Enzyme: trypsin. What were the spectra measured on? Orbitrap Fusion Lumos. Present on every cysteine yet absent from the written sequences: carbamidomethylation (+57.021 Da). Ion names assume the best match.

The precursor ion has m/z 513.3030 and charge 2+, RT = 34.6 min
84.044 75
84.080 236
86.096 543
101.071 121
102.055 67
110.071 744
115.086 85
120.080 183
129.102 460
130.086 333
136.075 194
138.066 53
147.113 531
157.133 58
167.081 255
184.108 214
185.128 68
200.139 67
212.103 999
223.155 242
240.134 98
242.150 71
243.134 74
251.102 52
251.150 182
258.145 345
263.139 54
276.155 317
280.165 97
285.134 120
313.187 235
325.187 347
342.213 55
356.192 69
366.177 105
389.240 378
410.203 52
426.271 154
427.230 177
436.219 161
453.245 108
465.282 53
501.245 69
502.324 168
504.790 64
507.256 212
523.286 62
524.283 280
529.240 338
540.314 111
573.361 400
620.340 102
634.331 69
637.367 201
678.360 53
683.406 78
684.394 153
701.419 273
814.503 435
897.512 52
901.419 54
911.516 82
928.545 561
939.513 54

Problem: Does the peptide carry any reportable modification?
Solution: No reportable modification.

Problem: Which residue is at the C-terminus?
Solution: Residue: lysine (K).

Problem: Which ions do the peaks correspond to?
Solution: 212.103 [b2], 928.545 [y8], 86.096 [imm L/I], 147.113 [y1], 129.102 [y1-18], 814.503 [y7], 573.361 [y5], 389.240 [y3], 325.187 [b3], 258.145 [y2-18], 130.086 [y1-17], 276.155 [y2], 524.283 [b5], 701.419 [y6], 84.080 [imm K-17], 313.187 [internal LQA], 184.108 [a2], 507.256 [b5-17], 637.367 [b6], 427.230 [internal NLQA], 502.324 [y4], 436.219 [b4-17], 426.271 [internal LQAI], 684.394 [y6-17], 101.071 [imm Q], 453.245 [b4], 620.340 [b6-17], 911.516 [y8-17], 683.406 [y6-18], 84.044 [imm E-18], 243.134 [internal IE], 242.150 [internal LQ], 356.192 [internal NLQ], 185.128 [internal AI], 102.055 [imm E], 504.790 [p-17(2+)], 157.133 [internal AI-28]

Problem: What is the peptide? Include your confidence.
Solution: PNLQAIIEK (0.99)

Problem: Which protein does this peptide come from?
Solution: Efflux transporter outer membrane subunit (D2S45_00540, A0A3R8G7R4), residues 65 to 73; it is shared, with other genes numbering 10.

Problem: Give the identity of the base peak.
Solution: The peak at m/z 212.103 is b2: the first 2 residues (PN), charge 1+.